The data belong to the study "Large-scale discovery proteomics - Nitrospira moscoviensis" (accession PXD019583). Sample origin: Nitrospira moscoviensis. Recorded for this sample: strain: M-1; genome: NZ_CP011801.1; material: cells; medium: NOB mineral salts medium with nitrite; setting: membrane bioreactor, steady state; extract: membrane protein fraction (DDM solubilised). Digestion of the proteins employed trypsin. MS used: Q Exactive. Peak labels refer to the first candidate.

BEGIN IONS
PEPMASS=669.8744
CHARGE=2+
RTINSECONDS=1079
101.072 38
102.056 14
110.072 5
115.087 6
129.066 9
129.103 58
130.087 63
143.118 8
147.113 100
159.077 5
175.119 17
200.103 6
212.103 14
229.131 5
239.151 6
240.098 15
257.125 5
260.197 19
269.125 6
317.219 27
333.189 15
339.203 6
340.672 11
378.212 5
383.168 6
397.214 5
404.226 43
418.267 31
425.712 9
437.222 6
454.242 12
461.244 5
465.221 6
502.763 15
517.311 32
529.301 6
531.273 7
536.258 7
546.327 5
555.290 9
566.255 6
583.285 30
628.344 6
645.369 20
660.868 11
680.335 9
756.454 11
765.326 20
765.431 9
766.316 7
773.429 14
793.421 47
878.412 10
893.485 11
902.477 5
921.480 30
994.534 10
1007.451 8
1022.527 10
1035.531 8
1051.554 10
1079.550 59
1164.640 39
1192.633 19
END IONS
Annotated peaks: immonium Q (101.072) | immonium E (102.056) | y1-H2O (129.103) | y1-NH3 (130.087) | y1 (147.113) | internal TG (159.077) | y2 (260.197) | y3 (317.219) | internal PLQ (339.203) | b6++ (340.672) | b7++ (397.214) | y4 (418.267) | b4 (454.242) | b8++ (461.244) | b9-H2O++ (502.763) | y5-NH3 (529.301) | b10-H2O++ (531.273) | y5 (546.327) | a5 (555.290) | b5-NH3 (566.255) | b5 (583.285) | p-H2O++ (660.868) | b6 (680.335) | a7 (765.431) | b7 (793.421) | a8 (893.485) | b8 (921.480) | a9 (994.534) | b9 (1022.527) | a10 (1051.554) | b10 (1079.550) | a11 (1164.640) | b11 (1192.633)
Candidates, best first:
1. [Gln->pyro-Glu]-QSVREPLQTGIK (prob. 0.99)
Precursor mass error: +2.9 ppm